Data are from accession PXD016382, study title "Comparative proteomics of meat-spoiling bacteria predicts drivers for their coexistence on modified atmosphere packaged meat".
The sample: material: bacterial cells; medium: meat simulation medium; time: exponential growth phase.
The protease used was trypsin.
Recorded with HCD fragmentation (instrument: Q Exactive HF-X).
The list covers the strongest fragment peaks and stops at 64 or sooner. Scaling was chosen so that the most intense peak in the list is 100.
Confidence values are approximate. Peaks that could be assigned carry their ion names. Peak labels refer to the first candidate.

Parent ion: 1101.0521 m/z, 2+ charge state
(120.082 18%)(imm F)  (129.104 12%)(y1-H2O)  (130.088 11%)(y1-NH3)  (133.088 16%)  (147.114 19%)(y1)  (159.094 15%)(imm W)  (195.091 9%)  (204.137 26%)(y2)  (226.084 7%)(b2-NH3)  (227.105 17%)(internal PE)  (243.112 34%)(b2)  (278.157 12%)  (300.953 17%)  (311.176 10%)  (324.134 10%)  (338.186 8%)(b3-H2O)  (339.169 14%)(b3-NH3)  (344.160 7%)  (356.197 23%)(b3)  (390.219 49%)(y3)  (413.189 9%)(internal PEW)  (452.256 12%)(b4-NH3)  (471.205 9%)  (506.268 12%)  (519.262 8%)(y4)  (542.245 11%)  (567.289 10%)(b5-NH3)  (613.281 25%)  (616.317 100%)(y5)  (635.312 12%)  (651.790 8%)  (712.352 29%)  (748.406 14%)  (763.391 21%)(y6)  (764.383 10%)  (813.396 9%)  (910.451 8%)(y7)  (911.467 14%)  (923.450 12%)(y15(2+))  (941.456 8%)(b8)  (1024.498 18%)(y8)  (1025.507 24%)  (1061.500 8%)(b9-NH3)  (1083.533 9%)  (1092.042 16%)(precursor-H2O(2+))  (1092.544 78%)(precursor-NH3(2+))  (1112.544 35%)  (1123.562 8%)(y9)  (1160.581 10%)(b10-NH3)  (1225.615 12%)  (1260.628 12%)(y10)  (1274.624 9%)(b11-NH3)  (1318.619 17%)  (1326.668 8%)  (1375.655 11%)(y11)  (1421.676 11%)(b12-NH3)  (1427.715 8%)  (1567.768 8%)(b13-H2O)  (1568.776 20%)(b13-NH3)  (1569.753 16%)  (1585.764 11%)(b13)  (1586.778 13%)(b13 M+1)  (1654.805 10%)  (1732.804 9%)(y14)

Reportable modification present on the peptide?
No modifications to list.

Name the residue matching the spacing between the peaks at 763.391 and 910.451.
They sit 147.060 apart, and that matches phenylalanine (F) (residue mass 147.068).

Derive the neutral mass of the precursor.
2200.090 Da, obtained as 2 × (m/z − 1.00728).

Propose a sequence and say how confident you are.
QNILDELDHVNFFPEWGK (confident)